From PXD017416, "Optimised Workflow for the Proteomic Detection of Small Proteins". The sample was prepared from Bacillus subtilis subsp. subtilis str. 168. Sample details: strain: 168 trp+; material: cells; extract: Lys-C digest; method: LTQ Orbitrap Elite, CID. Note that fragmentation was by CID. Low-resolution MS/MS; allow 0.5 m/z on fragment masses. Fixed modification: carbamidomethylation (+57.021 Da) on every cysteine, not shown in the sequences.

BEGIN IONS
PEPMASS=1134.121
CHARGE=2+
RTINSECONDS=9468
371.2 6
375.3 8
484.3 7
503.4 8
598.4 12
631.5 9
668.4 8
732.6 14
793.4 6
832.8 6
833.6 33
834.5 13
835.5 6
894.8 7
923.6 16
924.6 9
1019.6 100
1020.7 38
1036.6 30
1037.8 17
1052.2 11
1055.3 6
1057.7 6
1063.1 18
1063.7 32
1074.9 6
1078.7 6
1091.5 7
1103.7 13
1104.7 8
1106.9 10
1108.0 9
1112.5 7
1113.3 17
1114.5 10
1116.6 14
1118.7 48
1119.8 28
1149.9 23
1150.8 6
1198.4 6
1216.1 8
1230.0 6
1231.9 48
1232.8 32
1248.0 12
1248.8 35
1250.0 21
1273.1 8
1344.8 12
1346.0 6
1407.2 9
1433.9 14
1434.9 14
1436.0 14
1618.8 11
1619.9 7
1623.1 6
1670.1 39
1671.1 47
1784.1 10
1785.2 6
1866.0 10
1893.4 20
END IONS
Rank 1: (+43.01)-VIDLNPDLIIVWTTQGADIK
Probability correct: 90%
Calculated mass: 2266.2209 Da | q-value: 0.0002
Peak assignments: 371.2 [b3], 375.3 [y3], 484.3 [b4], 503.4 [y5], 598.4 [b5], 631.5 [y6], 732.6 [y7], 793.4 [b7-17], 833.6 [y8], 834.5 [y8+i], 923.6 [b8], 924.6 [b8+i], 1019.6 [y9], 1020.7 [y9+i], 1036.6 [b9], 1063.1 [y19(2+)], 1118.7 [y10], 1119.8 [y10+i], 1149.9 [b10], 1150.8 [b10+i], 1231.9 [y11], 1232.8 [y11+i], 1248.8 [b11], 1250.0 [b11+i], 1344.8 [y12], 1346.0 [y12+i], 1434.9 [b12], 1436.0 [b12+i], 1670.1 [y15], 1671.1 [y15+i], 1784.1 [y16], 1785.2 [y16+i]